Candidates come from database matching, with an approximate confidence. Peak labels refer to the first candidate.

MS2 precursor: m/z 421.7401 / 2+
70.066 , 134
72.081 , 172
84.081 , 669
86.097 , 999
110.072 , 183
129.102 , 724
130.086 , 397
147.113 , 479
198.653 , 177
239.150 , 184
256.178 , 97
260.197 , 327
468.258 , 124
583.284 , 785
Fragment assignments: {"147.113": "y1+", "260.197": "y2+", "256.178": "b2+", "468.258": "b4+", "583.284": "b5+", "129.102": "y1-H2O+", "130.086": "y1-NH3+", "239.150": "b2-NH3+", "70.066": "imm. P", "72.081": "imm. V", "84.081": "imm. K-NH3", "86.097": "imm. L/I"}
Top candidate: VRPDDLK
P(correct): 0.99
Elemental formula: C36H63N11O12
Error: -0.1 ppm
Share of listed intensity explained: 93%
Precursor neutral mass: 841.466 Da
Residues the ladder does not order: V1-R2, P3-D4

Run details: The sample material stems from Homo sapiens. The protein sample was treated with trypsin for digestion. Mass spectrometer: Q Exactive.